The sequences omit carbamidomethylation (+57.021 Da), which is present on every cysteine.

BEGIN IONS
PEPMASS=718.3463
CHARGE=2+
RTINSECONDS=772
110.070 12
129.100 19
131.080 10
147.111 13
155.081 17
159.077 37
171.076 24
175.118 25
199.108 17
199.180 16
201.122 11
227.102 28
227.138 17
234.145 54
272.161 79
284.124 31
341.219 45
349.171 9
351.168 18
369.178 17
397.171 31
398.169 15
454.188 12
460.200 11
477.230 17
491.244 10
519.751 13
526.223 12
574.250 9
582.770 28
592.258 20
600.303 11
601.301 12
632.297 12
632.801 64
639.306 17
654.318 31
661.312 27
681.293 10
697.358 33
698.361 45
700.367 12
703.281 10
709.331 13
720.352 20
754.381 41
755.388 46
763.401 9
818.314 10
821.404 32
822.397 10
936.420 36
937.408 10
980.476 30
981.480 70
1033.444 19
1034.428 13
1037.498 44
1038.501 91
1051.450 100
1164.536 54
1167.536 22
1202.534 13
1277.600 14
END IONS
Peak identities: 147.111: y1, 234.145: y2, 349.171: y3, 477.230: y4, 592.258: y5, 720.352: y6, 821.404: y7, 936.420: y8, 1051.450: y9, 526.223: y9(2+), 1164.536: y10, 582.770: y10(2+), 1277.600: y11, 639.306: y11(2+), 159.077: b2, 272.161: b3, 1202.534: b11, 129.100: y1-18, 460.200: y4-17, 574.250: y5-18, 1033.444: y9-18, 1034.428: y9-17, 131.080: a2, 709.331: prec-18(2+)
Rank 1: SALLDDTKDQDSK
Estimated confidence: 99%
Monoisotopic mass: 1434.6838 Da; Intensity explained: 39%; Bonds covered: 11 of 12; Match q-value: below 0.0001; Protein: Glutaredoxin-related protein 5, mitochondrial (GLRX5, A6QLZ6); Neutral mass: 1434.678 Da; Residues the ladder does not order: S1-A2

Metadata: The origin of the sample is Bos taurus. Digestion enzyme: trypsin. MS2 spectra: HCD, acquired on Q Exactive HF.